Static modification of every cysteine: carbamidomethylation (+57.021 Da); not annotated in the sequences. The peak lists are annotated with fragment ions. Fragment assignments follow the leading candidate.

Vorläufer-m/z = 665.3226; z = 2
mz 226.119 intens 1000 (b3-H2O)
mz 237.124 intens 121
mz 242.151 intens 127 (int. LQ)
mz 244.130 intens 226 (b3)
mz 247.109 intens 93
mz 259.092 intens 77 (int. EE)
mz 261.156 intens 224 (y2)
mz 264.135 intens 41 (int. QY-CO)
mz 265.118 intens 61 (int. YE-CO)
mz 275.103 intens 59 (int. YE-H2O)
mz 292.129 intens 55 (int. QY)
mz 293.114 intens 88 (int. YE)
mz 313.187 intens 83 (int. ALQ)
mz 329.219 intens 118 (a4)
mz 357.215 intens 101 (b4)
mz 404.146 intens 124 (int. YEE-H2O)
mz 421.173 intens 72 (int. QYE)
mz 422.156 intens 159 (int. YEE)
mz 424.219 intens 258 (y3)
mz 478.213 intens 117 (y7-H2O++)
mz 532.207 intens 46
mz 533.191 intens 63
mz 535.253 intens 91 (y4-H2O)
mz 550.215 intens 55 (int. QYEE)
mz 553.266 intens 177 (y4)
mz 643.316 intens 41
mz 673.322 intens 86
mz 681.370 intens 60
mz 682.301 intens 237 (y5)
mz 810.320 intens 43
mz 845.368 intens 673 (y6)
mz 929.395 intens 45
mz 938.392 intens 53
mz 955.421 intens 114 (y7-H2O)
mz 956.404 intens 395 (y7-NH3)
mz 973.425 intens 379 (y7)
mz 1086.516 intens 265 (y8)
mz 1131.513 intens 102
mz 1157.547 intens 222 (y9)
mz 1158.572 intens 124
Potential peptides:
1) ATALQYEEYNK (almost certain)
PTMs: none
Molecular formula: C59H88N14O21
Mass error: +4.4 ppm
Bond coverage: 8 of 10
Protein's organism: Galleria mellonella
Observed mass: 1328.631 Da
Residues the ladder does not order: A1-T2, N10-K11

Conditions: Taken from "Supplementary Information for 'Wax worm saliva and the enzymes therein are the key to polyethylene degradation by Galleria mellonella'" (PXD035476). Sampled organism(s): Galleria mellonella. Recorded for this sample: material: saliva; time: larva; medium: beeswax. The peptides result from digestion with trypsin. Data acquired on Q Exactive HF.